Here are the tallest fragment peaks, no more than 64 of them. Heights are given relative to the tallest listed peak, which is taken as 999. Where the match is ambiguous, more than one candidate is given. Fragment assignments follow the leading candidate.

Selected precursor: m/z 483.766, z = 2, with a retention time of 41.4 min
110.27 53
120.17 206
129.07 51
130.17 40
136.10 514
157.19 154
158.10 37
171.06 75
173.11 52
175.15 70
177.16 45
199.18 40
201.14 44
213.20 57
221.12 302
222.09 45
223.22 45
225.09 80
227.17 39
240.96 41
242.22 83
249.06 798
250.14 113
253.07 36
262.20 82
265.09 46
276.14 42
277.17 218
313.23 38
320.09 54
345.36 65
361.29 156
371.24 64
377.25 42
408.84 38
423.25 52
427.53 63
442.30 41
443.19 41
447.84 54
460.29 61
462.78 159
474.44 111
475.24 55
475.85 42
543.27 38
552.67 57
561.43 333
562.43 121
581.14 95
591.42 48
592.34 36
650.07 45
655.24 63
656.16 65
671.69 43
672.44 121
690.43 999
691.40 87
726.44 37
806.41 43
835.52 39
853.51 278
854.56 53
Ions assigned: 690.43 (y6) | 249.06 (a2) | 136.10 (immonium Y) | 561.43 (y5) | 853.51 (y7) | 277.17 (b2) | 361.29 (y3) | 157.19 (y1-H2O) | 562.43 (y5 iso1) | 672.44 (y6-H2O) | 474.44 (y4) | 691.40 (y6 iso1) | 262.20 (y2) | 175.15 (y1) | 854.56 (y7 iso1) | 835.52 (y7-H2O)
Shortlist:
1. LYESLVSR | confident, 99%
Modified residues: none
Elemental formula: C43H71N11O14
Share of listed intensity explained: 58%
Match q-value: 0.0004
Taxon: Methylorubrum extorquens
Observed mass: 965.517 Da
Order taken from the database: none

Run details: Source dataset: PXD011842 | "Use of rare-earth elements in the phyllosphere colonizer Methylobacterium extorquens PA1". Organism: Methylorubrum extorquens PA1. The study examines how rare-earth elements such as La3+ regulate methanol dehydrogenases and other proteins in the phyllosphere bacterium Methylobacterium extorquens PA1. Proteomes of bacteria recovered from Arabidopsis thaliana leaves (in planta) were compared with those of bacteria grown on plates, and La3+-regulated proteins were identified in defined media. Conditions of this sample: strain: PA1; material: bacterial cells. Enzyme used for proteolysis: trypsin. Instrument = Orbitrap Fusion; fragmentation = HCD. Fragment masses are of low resolution, good to about 0.5 m/z.